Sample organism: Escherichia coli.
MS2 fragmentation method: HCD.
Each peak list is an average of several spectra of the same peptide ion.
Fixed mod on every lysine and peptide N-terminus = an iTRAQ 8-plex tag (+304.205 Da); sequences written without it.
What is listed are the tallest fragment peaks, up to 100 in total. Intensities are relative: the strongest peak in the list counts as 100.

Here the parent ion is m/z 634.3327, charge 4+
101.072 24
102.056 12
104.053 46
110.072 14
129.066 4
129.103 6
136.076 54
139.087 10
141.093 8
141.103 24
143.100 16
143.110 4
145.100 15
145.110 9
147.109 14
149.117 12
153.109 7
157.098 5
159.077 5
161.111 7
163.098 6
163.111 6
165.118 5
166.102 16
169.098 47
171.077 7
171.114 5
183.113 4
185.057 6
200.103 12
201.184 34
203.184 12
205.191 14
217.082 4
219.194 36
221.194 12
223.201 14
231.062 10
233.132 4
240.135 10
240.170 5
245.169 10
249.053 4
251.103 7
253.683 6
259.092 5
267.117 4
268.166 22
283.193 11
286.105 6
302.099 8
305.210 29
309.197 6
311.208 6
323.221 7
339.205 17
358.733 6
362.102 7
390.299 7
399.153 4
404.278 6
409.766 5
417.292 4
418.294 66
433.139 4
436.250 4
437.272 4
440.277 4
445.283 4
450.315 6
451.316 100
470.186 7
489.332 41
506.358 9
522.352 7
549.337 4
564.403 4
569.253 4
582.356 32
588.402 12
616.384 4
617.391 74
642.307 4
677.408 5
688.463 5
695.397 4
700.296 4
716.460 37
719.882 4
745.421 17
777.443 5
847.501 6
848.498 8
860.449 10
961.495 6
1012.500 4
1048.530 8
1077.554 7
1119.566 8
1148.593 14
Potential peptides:
1. IAQVMN[+0.9840]DAPAVASTDYMK (0.99)
Modifications: deamidation on N6
Formula: C96[13C]14H180N26[15N]2O35S2
Calculated monoisotopic mass: 2533.3018 Da
Matched intensity: 59%
Order taken from the database: N6-D7, P9-V11
Annotation:
451.316: y1
582.356: y2
745.421: y3
860.449: y4
961.495: y5
1048.530: y6
1119.566: y7
418.294: b1
489.332: b2
617.391: b3
716.460: b4
847.501: b5
1077.554: b7
1148.593: b8
390.299: a1
688.463: a4
141.103: int AP-CO
159.077: int AS
169.098: int AP
171.114: int AV
200.103: int AQ
217.082: int TD
231.062: int N[+0.9840]D
240.135: int APA
268.166: int PAV
302.099: int N[+0.9840]DA
339.205: int APAV
362.102: int MN[+0.9840]D
399.153: int N[+0.9840]DAP
433.139: int MN[+0.9840]DA
101.072: Imm-Q
104.053: Imm-M
136.076: Imm-Y
305.210: tag ion